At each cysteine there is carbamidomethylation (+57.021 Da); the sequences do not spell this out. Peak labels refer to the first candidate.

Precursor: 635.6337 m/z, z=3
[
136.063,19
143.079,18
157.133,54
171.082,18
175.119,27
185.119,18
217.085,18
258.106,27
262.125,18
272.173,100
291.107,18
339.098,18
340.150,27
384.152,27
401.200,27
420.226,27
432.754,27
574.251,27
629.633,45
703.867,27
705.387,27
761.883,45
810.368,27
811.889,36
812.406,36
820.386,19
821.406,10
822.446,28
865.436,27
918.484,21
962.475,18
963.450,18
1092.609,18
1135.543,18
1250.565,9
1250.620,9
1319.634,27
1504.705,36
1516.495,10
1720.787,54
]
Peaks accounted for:
a2 157.133
y1 175.119
int TD 217.085
y2 272.173
b4 401.200
y9-H3PO4²⁺ 432.754
p-H2O³⁺ 629.633
y14-H3PO4²⁺ 703.867
y15²⁺ 810.368
y16-H3PO4²⁺ 811.889
y7 820.386
y9 962.475
y11-H3PO4 1092.609
y12 1319.634
y14 1504.705
y16 1720.787
Likeliest peptide: ALTDGQELDAAGAPRS[+79.9663]PR
Conf.: 0.99
Modifications: phosphorylation on S16; Monoisotopic mass: 1903.8789 Da; Error: +0.2 ppm; Backbone bonds with an ion: 8 of 17; Precursor neutral mass: 1903.879 Da; Residues the ladder does not order: A1-L2, G5-Q6, E7-D9, G12-S16

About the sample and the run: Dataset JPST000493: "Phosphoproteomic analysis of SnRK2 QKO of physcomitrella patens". Peptides were produced with trypsin as the protease. Run on TripleTOF 5600.